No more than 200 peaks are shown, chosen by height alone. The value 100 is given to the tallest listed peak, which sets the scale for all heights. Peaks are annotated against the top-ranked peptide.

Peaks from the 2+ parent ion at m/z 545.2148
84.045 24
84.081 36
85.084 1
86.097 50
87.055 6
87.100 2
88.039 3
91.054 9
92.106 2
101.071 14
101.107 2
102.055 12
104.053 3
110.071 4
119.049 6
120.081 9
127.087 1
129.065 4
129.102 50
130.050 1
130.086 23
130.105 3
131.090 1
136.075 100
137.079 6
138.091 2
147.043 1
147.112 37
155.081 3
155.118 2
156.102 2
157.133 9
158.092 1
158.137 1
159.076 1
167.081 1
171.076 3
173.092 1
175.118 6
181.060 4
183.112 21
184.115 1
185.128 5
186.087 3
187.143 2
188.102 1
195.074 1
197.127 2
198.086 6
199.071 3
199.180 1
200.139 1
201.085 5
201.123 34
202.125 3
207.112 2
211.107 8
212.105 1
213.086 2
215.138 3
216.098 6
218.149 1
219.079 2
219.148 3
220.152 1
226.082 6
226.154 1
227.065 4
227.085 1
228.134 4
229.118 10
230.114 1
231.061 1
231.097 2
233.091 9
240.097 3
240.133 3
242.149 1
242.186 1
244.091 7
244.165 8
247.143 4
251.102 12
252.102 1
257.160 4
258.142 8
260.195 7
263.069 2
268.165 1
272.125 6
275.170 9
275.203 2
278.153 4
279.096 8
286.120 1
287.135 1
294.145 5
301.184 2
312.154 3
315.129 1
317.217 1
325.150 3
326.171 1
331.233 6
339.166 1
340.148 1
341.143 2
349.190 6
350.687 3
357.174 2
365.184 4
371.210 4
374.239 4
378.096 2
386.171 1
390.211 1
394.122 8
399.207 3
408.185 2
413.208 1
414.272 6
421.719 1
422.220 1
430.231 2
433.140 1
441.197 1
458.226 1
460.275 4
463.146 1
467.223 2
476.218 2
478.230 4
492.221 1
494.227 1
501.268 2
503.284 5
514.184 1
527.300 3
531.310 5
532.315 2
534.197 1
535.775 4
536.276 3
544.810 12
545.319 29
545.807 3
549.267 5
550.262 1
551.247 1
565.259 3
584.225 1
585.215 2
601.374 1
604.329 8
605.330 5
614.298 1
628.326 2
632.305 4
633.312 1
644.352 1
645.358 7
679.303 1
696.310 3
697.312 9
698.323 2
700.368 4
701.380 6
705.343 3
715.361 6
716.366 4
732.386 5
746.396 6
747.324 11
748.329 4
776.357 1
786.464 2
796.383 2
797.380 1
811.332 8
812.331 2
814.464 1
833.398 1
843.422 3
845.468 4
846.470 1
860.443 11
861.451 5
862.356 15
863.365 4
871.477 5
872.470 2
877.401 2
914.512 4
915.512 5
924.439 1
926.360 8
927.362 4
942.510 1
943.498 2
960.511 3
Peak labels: y1 at 147.112; y2 at 278.153; y3 at 349.190; y4 at 478.230; y5 at 549.267; y6 at 696.310; y7 at 811.332; y8 at 926.360; b2 at 279.096; b3 at 394.122; y1-H2O at 129.102; y1-NH3 at 130.086; y6-CH4SO at 632.305; y6-NH3++ at 340.148; y8-CH4SO at 862.356; a2 at 251.102; internal AEA at 272.125; internal DDM[Oxidation] at 378.096; internal DM[Oxidation]AE at 463.146; imm(E-H2O) at 84.045; imm(K-NH3) at 84.081; imm(D) at 88.039; imm(K) at 101.107; imm(E) at 102.055; imm(M) at 104.053; imm(Y) at 136.075; imm(K-NH3) 13C at 85.084; y1-H2O 13C at 130.105; y1-NH3 13C at 131.090; imm(Y) 13C at 137.079; y6-CH4SO 13C at 633.312; y7 13C at 812.331; y8-CH4SO 13C at 863.365; y8 13C at 927.362
ID: YDDM[Oxidation]AEAMK
How sure: near certain
Mods: oxidation on M4; Elemental formula: C44H68N10O18S2; Monoisotopic mass: 1088.4154 Da; Mass error: -0.4 ppm; Matched intensity: 38%; Observed mass: 1088.415 Da; Stretches of unproven order: none

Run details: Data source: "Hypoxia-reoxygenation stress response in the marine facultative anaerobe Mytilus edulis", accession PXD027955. Derived from Mytilus edulis. Experimental condition: material: digestive gland mitochondria; extract: phosphoprotein enrichment; treatment: normoxic control. Digestion enzyme: trypsin. MS used: Q Exactive.